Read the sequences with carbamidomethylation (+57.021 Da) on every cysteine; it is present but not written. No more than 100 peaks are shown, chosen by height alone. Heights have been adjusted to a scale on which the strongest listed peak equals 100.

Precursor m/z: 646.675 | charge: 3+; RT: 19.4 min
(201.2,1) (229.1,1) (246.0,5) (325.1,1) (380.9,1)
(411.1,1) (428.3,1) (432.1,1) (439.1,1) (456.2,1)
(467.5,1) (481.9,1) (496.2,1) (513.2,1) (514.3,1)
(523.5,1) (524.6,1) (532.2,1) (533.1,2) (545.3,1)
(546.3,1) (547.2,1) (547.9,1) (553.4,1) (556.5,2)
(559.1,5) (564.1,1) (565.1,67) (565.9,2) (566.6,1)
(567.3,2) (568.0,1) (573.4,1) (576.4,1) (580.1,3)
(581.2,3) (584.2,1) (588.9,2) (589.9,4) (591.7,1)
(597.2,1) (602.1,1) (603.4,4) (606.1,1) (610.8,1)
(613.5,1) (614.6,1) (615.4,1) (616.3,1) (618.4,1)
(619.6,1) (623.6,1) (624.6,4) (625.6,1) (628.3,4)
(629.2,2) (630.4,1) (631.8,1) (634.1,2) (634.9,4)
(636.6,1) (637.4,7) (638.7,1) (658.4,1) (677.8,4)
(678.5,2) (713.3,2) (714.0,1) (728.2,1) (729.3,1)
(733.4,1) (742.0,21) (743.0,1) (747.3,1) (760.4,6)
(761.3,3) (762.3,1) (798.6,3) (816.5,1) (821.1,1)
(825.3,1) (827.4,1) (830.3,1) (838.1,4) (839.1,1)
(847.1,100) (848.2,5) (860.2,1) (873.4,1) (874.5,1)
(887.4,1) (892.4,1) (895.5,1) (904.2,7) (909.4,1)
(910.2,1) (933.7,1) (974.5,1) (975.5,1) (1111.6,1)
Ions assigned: 760.4 y(7), 677.8 y(13)²⁺, 742.0 y(15)²⁺, 798.6 y(16)²⁺, 847.1 y(17)²⁺, 565.1 y(17)³⁺, 904.2 y(18)²⁺, 246.0 b(2), 589.9 b(12)²⁺, 838.1 y(17)-H2O²⁺, 761.3 y(7) iso1
Putative peptide: MNPIGAGSVHTLPSNTTLK - 99%
Modifications: none; Molecular formula: C83H140N24O27S; Calculated mass: 1937.0040 Da; Bond coverage: 6 of 18

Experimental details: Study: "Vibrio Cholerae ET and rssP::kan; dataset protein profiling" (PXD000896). Biological source: Vibrio cholerae. The study asks how the rhomboid-like protease rhombosortase (RssP) affects the release of GlyGly-CTERM proteins such as the serine protease VesB by Vibrio cholerae. Culture supernatants of wild type and an rssP::kan insertion mutant grown in LB were pooled from three experiments, separated by SDS-PAGE into ten gel segments and compared by spectral counting. The sample: strain: N16961 (El Tor O1); material: culture supernatant; genotype: wild type; medium: LB broth; fraction: gel segment 10. The protein sample was treated with trypsin for digestion. Instrument for these spectra: LTQ Orbitrap Velos. Fragment m/z values are accurate only to about 0.5.